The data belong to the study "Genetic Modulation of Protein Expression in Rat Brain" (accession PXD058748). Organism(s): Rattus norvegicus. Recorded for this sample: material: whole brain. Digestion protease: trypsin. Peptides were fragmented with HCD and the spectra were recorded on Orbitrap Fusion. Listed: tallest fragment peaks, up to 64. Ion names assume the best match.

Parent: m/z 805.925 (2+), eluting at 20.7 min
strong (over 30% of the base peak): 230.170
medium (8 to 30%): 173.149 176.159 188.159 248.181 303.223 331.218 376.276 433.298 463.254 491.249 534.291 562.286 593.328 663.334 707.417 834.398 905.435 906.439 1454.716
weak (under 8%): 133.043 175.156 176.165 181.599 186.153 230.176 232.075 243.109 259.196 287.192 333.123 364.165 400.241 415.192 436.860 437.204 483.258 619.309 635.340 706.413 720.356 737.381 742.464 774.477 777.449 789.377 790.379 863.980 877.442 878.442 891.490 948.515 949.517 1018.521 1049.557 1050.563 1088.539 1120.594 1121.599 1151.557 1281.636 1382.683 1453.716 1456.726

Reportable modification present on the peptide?
Yes, list a TMT 6/10/11-plex tag on the N-terminus, carbamidomethylation on C2, carbamidomethylation on C9 and a TMT 6/10/11-plex tag on K11.

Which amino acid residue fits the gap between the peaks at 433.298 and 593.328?
Gap: 160.030 | Match: cysteine (C) with carbamidomethylation | Residue mass: 160.031

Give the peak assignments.
y1 +K[+229.1629] = 376.276, y2 +G = 433.298, y3 +C[+57.0215] = 593.328, y4 +L = 706.413, y5 +A = 777.449, y6 +N = 891.490, y7 +G = 948.515, y8 +T = 1049.557, y9 +A = 1120.594, b1 +[+229.1629]-T = 331.218, b2 +C[+57.0215] = 491.249, b3 +A = 562.286, b4 +T = 663.334, b5 +G = 720.356, b6 +N = 834.398, b7 +A = 905.435, b8 +L = 1018.521, a1 = 303.223, a2 = 463.254, a3 = 534.291, a4 = 635.340, a7 = 877.442, int. C[+57.0215]A = 232.075, int. GNA = 243.109, int. C[+57.0215]AT = 333.123, immonium C(cam) = 133.043, cleaved tag = 230.170, b7 isotope = 906.439, y9 isotope = 1121.599

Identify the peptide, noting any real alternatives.
[+229.1629]-TC[+57.0215]ATGNALC[+57.0215]GK[+229.1629]
How sure: very strong

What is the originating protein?
ADAM metallopeptidase domain 9 (Adam9, A0ABK0LPS1), residues 562 to 572.

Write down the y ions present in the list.
y1, y2, y3, y4, y5, y6, y7, y8 and y9.

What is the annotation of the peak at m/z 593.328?
m/z 593.328, ion y3, the last 3 residues (CGK), charge 1+.